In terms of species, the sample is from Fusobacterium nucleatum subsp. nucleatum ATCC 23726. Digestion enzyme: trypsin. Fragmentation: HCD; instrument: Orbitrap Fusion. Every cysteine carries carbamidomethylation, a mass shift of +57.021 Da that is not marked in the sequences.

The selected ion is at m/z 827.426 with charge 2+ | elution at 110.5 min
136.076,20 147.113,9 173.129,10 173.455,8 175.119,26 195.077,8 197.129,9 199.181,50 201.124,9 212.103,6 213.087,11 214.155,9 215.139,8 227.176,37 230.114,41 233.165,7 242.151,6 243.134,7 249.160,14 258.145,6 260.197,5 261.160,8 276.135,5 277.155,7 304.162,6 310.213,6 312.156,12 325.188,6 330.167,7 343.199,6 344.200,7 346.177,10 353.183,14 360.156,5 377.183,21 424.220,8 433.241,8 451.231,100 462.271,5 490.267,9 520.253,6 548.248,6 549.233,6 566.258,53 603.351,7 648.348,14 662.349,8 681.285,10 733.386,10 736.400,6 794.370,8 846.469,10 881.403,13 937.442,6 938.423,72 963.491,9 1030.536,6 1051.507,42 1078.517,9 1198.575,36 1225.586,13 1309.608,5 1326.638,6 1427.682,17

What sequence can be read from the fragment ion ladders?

The precursor is at m/z 827.426, its charge is 2+, and its neutral mass is 1652.837 Da.

The y series is read from the C-terminus and starts from water plus a proton (19.018):
y1 175.119: +156.101 = R
y2 304.162: +129.043 = E
y3 451.231: +147.069 = F
y4 566.258: +115.027 = possibly D
y5 681.285: +115.027 = D
y6 794.370: +113.085 = L/I
y7 881.403: +87.033 = S
y8 938.423: +57.020 = G
y9 1051.507: +113.084 = L/I
y10 1198.575: +147.068 = F
y11 1326.638: +128.063 = Q
y12 1427.682: +101.044 = T
Final y -> MH+: 226.16 = possibly L/I + L/I

b ladder from the N-terminus, baseline proton = 1.007:
b2 227.176: +226.169 = possibly L/I + L/I
b ion 603.351: +376.175 = an open gap

Partial sequence: [gap 226.169]TQFLGSLD[gap 115.027]FER. Any L could be I.

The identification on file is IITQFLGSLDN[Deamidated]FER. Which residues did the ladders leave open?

226.169 = II (calculated 226.168)
115.027 = N[Deamidated] (calculated 115.027)
Its calculated mass is 1652.841 Da, and the precursor gives 1652.837.

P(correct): 99%
Marked peaks:
173.129 → int. SL-CO
175.119 → y1
197.129 → int. IT-H2O
199.181 → a2
201.124 → int. SL
212.103 → int. TQ-H2O
215.139 → int. IT
227.176 → b2
230.114 → int. TQ
233.165 → int. FL-CO
258.145 → int. LGS
261.160 → int. FL
276.135 → int. QF
304.162 → y2
310.213 → b3-H2O
325.188 → int. ITQ-H2O
343.199 → int. ITQ
377.183 → int. TQF
451.231 → y3
490.267 → int. ITQF
548.248 → y4-H2O
549.233 → y4-NH3
566.258 → y4
603.351 → b5
681.285 → y5
794.370 → y6
881.403 → y7
938.423 → y8
1051.507 → y9
1198.575 → y10
1309.608 → y11-NH3
1326.638 → y11
1427.682 → y12